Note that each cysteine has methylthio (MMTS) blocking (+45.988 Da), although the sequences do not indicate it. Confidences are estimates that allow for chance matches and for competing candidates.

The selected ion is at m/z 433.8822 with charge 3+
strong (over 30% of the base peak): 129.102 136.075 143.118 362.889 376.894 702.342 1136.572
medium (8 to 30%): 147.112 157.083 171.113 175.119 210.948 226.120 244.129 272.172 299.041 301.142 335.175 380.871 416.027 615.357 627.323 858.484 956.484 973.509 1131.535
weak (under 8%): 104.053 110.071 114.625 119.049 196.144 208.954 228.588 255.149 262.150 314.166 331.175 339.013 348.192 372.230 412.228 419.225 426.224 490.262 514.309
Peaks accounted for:
175.119 y1 +R
272.172 y2 +P
514.309 y4 +NK
615.357 y5 +T
372.230 y6^2 +K
858.484 y7 +D
973.509 y8 +D
1136.572 y9 +Y
255.149 y2-NH3
956.484 y8-NH3
136.075 imm Y
Peptide: YYDDKTNKPR (near certain, 99%)
Calculated mass: 1298.6255 Da | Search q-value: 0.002 | Precursor neutral mass: 1298.625 Da

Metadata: Sample: Acipenser baerii. Cleaved with trypsin. Mass spectrometer: Orbitrap Exploris 480.